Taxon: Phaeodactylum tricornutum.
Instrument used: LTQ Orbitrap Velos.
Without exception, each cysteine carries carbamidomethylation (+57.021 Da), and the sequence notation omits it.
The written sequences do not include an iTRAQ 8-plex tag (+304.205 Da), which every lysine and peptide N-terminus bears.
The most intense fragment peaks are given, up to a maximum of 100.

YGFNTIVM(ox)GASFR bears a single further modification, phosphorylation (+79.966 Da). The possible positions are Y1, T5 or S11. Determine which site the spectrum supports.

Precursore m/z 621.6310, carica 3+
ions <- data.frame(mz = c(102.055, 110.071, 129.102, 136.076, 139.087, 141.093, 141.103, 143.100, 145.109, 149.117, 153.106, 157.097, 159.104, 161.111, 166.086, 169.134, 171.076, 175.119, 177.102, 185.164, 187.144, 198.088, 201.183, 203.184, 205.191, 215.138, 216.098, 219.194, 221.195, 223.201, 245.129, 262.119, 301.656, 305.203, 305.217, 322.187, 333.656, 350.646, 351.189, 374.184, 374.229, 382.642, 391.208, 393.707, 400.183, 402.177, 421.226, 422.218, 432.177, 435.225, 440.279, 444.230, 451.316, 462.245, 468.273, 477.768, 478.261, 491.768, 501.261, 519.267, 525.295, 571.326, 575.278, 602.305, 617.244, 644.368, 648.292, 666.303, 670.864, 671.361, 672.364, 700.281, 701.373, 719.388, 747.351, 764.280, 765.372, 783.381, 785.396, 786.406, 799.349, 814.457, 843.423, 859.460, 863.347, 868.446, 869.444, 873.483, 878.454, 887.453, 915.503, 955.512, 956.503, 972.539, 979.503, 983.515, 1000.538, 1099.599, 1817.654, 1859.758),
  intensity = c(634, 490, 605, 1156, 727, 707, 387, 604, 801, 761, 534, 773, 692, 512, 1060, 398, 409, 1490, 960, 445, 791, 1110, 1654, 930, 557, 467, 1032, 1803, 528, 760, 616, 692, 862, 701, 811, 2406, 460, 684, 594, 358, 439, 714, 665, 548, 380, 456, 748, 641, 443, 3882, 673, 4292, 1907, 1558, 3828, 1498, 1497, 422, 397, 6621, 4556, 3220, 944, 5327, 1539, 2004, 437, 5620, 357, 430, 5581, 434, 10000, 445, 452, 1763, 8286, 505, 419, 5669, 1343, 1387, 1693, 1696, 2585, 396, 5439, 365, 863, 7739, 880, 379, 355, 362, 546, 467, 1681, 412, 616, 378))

The site is S11: YGFNTIVM(ox)GAS(ph)FR. When tested against y6 at 764.280, y7 at 863.347 and b5 at 887.453, the placement at S11 holds and the placement at T5 does not. A fit to b3 at 672.364, b4 at 786.406 and b5 at 887.453 is obtained with S11 and not with Y1.

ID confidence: almost certain, 99%
Annotated peaks: 765.372 y7-H3PO4, 887.453 b5, 519.267 y5-H3PO4, 786.406 b4, 666.303 y6-H3PO4, 672.364 b3, 869.444 b5-H2O, 525.295 b2, 468.273 b1, 863.347 y7, 322.187 y2, 644.368 a3, 764.280 y6, 859.460 a5, 1000.538 b6, 462.245 y4-H3PO4, 617.244 y5, 175.119 y1, 799.349 y7-CH4SO, 136.076 Imm-Y, 198.088 internal-NT-H2O, 216.098 internal-NT, 878.454 y8-H3PO4, 305.217 intact tag, 187.144 internal-TI-CO, 382.642 y6^2, 262.119 internal-FN, 350.646 y6-CH4SO^2, 440.279 a1, 391.208 y3-H3PO4, 979.503 y9-H3PO4, 215.138 internal-TI, 983.515 b6-NH3, 333.656 y6-H3PO4^2, 432.177 y7^2, 700.281 y6-CH4SO, 1099.599 b7, 400.183 y7-CH4SO^2, 972.539 a6